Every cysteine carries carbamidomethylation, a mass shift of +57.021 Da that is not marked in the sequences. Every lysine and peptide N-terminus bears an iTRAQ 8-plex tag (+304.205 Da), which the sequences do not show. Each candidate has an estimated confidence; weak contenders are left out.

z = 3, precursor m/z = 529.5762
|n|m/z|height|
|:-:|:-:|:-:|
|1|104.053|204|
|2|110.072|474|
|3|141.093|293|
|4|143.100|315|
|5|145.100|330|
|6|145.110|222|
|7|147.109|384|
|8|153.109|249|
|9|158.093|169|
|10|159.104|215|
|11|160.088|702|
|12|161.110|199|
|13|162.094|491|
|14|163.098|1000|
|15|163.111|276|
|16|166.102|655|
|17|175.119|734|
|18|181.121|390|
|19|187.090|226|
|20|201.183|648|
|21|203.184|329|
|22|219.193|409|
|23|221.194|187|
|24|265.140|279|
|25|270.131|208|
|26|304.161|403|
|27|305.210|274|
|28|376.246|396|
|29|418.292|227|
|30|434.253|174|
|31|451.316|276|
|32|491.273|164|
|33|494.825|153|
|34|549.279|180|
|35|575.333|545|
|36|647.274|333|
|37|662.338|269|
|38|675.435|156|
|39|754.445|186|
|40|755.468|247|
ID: AN[+0.9840]GNFMGGNDER, 95%
PTMs: deamidation on N2
Bond coverage: 6 of 11
Organism: Microcystis aeruginosa
Precursor neutral mass: 1585.707 Da
Order not fixed by the main ion series: G3-N4, F5-M6, G7-D10
Fragment assignments:
m/z 104.053: immonium M
m/z 158.093: y1-17
m/z 175.119: y1
m/z 304.161: y2
m/z 305.210: intact tag
m/z 376.246: b1
m/z 491.273: b2
m/z 647.274: y6
m/z 662.338: b4

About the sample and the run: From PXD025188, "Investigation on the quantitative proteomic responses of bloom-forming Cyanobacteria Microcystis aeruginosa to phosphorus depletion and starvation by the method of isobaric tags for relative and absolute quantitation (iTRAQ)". organism=Microcystis aeruginosa. The sample: strain: FACHB-905; material: cells; medium: BG-11 with varied phosphorus; time: 7 days; mixed conditions: phosphorus 5.4 mg/L (2 replicates), 0.054 mg/L (3 replicates), 0 mg/L (3 replicates); fraction: SCX fraction 5. Proteolysis was carried out with trypsin. Tandem mass spectra were obtained on Q Exactive HF by means of HCD fragmentation.